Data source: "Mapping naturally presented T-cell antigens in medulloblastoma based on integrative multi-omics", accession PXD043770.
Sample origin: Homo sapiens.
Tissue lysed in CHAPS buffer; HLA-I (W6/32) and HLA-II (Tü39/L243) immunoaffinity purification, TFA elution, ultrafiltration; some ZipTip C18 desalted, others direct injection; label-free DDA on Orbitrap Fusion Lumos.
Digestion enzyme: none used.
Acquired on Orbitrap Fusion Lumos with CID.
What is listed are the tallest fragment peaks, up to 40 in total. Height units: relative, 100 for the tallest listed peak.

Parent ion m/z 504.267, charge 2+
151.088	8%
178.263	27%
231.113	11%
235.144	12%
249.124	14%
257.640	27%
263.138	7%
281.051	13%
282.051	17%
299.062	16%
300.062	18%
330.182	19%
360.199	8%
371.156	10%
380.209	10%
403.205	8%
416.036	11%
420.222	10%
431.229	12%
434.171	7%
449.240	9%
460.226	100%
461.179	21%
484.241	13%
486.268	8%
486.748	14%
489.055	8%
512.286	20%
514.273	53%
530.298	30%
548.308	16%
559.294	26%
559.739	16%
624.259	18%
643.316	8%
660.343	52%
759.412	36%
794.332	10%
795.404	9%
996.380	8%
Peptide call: FTVTVGNNR
Chance of being right: 99%
Calculated monoisotopic mass: 1006.5196 Da
Order taken from the database: F1-T2, N7-R9
Peak assignments:
151.088	8% (unassigned)
178.263	27% (unassigned)
231.113	11% (b2-H2O)
235.144	12% (unassigned)
249.124	14% (b2)
257.640	27% (unassigned)
263.138	7% (unassigned)
281.051	13% (unassigned)
282.051	17% (unassigned)
299.062	16% (unassigned)
300.062	18% (unassigned)
330.182	19% (b3-H2O)
360.199	8% (unassigned)
371.156	10% (unassigned)
380.209	10% (y7++)
403.205	8% (y3)
416.036	11% (unassigned)
420.222	10% (unassigned)
431.229	12% (b4-H2O)
434.171	7% (unassigned)
449.240	9% (b4)
460.226	100% (y4)
461.179	21% (unassigned)
484.241	13% (unassigned)
486.268	8% (unassigned)
486.748	14% (unassigned)
489.055	8% (unassigned)
512.286	20% (unassigned)
514.273	53% (unassigned)
530.298	30% (b5-H2O)
548.308	16% (b5)
559.294	26% (y5)
559.739	16% (unassigned)
624.259	18% (unassigned)
643.316	8% (y6-NH3)
660.343	52% (y6)
759.412	36% (y7)
794.332	10% (unassigned)
795.404	9% (unassigned)
996.380	8% (unassigned)